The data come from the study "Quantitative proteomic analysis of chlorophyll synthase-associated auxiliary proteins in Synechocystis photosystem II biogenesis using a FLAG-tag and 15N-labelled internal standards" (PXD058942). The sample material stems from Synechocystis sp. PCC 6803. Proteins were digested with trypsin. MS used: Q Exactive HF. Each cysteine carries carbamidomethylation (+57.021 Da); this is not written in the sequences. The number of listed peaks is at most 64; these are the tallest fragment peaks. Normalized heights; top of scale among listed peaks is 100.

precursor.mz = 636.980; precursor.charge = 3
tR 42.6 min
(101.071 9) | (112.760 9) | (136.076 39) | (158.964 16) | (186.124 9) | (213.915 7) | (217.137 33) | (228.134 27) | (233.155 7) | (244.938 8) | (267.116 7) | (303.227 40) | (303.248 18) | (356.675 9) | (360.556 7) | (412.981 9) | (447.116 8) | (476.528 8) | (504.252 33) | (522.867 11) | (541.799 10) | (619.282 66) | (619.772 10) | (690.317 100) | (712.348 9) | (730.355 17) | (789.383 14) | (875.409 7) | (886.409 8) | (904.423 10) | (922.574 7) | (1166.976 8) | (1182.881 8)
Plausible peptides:
#1 MIQQQTYLNVADNSGAR: 90%
Modified residues: none | Intensity explained: 62% | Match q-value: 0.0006 | Protein: Large ribosomal subunit protein uL14 (rplN, P73310) | Residues: 1-17 | Taxon: Synechocystis sp.
Identified fragments: y7 = 690.317, y6 = 619.282, immonium Y = 136.076, y5 = 504.252, a2 = 217.137, int(LN) = 228.134, b6 = 730.355, y8 = 789.383, b6-H2O = 712.348, immonium Q = 101.071, y9-NH3 = 886.409, b7-H2O = 875.409